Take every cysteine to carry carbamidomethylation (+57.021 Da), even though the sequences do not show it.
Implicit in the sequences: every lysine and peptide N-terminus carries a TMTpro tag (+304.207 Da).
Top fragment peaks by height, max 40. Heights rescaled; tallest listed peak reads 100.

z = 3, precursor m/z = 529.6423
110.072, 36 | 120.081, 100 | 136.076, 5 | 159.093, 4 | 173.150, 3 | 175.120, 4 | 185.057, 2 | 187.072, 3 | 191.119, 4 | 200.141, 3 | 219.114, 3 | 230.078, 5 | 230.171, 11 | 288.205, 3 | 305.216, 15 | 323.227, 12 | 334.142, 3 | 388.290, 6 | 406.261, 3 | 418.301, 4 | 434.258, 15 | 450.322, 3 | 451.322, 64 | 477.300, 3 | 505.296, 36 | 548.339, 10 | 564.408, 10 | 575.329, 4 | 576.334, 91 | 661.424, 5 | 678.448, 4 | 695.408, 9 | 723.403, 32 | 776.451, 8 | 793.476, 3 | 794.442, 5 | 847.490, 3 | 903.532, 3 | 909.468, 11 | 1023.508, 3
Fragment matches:
mz,ion
120.081,imm(F)
187.072,int AD
191.119,int AF-CO
219.114,int AF
230.078,int DN
305.216,cleaved tag
334.142,int FAD
406.261,a1
434.258,b1
451.322,y1
477.300,a2
505.296,b2
548.339,a3
564.408,y2
576.334,b3
661.424,y3-NH3
678.448,y3
695.408,a4
723.403,b4
776.451,y4-NH3
793.476,y4
794.442,b5
847.490,y5-NH3
909.468,b6
1023.508,b7
Possible sequences:
  EAAFADNLK (99%)
Modified residues: only the fixed ones
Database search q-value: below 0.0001
From protein: Voltage-dependent calcium channel subunit alpha-2/delta-3 (Cacna2d3, Q9Z1L5)
Location: 400-408
Protein's organism: Mus musculus

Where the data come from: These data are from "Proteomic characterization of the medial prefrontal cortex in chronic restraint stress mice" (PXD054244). Material from Mus musculus was analysed. Experimental condition: material: medial prefrontal cortex. Proteolytic enzyme: trypsin. Instrument of acquisition: Orbitrap Fusion Lumos.